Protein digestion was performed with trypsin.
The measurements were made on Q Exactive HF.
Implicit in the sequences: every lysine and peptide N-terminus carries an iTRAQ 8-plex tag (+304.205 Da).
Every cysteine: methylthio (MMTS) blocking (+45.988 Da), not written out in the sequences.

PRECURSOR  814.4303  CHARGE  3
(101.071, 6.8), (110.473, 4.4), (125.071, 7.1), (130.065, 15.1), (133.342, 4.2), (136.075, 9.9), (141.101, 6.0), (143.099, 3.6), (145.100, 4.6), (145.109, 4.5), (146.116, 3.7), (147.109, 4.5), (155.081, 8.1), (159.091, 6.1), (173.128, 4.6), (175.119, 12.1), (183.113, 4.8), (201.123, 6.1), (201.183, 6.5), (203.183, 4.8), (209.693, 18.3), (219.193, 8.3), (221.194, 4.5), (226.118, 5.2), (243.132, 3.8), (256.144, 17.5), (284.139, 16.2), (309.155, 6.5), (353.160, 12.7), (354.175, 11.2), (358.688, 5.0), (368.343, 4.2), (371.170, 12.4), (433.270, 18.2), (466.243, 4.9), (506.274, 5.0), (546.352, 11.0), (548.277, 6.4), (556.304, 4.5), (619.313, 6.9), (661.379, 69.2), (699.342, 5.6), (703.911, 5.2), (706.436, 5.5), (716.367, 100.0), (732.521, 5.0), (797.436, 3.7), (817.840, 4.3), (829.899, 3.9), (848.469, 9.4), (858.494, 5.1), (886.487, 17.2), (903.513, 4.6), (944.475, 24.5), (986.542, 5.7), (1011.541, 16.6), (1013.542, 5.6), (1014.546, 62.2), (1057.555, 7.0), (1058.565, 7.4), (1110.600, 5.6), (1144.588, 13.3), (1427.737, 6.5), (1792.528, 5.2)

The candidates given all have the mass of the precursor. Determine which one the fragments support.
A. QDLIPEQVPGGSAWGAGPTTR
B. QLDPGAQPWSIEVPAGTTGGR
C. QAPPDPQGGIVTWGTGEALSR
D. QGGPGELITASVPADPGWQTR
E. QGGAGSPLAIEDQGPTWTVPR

(B)
A count of matched b and y ions gives 3 for A, 14 for B, 2 for C, 2 for D and 2 for E.

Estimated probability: 99%
Marked peaks: 101.07 = imm Q | 155.08 = int. PG | 159.09 = imm W | 173.13 = int. SI-CO | 175.12 = y1 | 183.11 = int. SI-H2O | 201.12 = int. SI | 226.12 = int. QP | 243.13 = int. IE | 256.14 = int. PW-CO | 284.14 = int. PW | 353.16 = int. PWS-H2O | 354.18 = int. PGAQ | 358.69 = y8++ | 371.17 = int. PWS | 433.27 = b1 | 546.35 = b2 | 548.28 = y6 | 619.31 = y7 | 661.38 = b3 | 699.34 = y8-NH3 | 716.37 = y8 | 797.44 = b5-H2O | 858.49 = a6 | 886.49 = b6 | 944.48 = y10 | 1014.55 = b7 | 1057.56 = y11 | 1058.57 = y11 iso1 | 1144.59 = y12 | 1427.74 = y14